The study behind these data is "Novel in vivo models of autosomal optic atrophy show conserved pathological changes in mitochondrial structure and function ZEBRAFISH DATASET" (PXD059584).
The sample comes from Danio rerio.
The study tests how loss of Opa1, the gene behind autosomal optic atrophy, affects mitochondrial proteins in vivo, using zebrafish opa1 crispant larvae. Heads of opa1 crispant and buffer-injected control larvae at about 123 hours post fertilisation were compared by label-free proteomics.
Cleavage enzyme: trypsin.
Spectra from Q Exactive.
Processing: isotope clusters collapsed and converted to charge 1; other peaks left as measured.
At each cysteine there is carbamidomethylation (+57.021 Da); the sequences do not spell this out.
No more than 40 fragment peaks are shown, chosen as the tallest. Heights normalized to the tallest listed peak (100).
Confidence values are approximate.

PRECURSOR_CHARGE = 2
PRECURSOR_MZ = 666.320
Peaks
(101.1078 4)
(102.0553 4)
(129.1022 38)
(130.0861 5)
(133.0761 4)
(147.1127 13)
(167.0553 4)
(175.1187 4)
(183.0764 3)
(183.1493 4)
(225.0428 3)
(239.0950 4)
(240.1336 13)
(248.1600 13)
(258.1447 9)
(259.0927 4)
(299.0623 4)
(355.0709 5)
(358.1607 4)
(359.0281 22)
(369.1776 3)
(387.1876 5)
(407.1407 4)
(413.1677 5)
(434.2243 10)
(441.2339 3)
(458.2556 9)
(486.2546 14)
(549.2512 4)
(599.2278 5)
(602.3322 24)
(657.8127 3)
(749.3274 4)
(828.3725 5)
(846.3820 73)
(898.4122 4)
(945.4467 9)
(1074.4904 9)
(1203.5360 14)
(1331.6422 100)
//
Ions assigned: 147.1127 -> y1; 248.1600 -> y2; 434.2243 -> y4; 549.2512 -> y5; 749.3274 -> y7; 846.3820 -> y8; 945.4467 -> y9; 1074.4904 -> y10; 1203.5360 -> y11; 258.1447 -> b2; 387.1876 -> b3; 486.2546 -> b4; 898.4122 -> b8; 129.1022 -> y1-H2O; 130.0861 -> y1-NH3; 828.3725 -> y8-H2O; 240.1336 -> b2-H2O; 369.1776 -> b3-H2O; 101.1078 -> a1; 259.0927 -> internal-EE; 358.1607 -> internal-EEV; 413.1677 -> internal-PAEN[+0.9840]; 599.2278 -> internal-PAEN[+0.9840]GE; 102.0553 -> Imm-E
Candidates: {"KEEVPAEN[+0.9840]GETK": "99%"}
PTMs: deamidation on N8
Elemental formula: C55H90N14O24
Monoisotopic mass: 1330.6252 Da
Measured neutral mass: 1330.625 Da